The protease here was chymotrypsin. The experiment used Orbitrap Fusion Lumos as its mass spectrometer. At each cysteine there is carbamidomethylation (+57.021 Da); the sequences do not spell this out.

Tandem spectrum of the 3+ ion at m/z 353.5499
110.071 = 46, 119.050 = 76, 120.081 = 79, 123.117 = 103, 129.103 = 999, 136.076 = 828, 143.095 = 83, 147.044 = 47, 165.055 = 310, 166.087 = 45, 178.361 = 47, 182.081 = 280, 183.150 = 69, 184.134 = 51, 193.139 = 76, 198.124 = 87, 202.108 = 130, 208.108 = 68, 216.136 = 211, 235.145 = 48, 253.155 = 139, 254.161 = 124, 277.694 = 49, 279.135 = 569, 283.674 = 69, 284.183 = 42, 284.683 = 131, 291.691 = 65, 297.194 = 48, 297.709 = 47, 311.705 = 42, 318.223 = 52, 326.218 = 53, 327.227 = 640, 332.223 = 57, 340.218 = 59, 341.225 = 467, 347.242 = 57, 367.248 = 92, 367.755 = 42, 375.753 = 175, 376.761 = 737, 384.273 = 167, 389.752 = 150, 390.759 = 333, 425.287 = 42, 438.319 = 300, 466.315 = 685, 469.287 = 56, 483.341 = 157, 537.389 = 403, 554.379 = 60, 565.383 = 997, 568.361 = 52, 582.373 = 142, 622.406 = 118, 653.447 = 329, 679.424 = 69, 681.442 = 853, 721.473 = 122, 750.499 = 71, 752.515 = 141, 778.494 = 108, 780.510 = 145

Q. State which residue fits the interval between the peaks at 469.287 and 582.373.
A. With a residue mass of 113.084, leucine or isoleucine (L/I) matches the gap of 113.086.

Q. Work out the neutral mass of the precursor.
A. Subtract 1.00728 from the m/z and multiply the result by 3: 1057.628 Da.

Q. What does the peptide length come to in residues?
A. Residue count: 9.

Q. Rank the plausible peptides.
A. SKPRLVVPY - very strong, 99%

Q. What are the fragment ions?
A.
m/z 565.383: int(PRLVV)
m/z 681.442: b6
m/z 136.076: immonium Y
m/z 466.315: int(PRLV)
m/z 279.135: y2
m/z 341.225: b6^2+
m/z 390.759: b7^2+
m/z 653.447: a6
m/z 182.081: y1
m/z 216.136: b2
m/z 780.510: b7
m/z 582.373: b5
m/z 752.515: a7
m/z 367.248: int(PRL)
m/z 198.124: b2-H2O
m/z 291.691: b5^2+
m/z 554.379: a5
m/z 332.223: b6-H2O^2+
m/z 469.287: b4
m/z 235.145: b4^2+

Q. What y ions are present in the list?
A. y1 and y2.

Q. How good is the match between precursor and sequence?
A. Theoretical m/z 353.5501; mass error -0.5 ppm.

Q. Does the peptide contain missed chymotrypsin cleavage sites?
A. After L5; 1 in total.

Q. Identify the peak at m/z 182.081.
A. That's y1 at m/z 182.081, in other words the last residue (Y), charge 1+.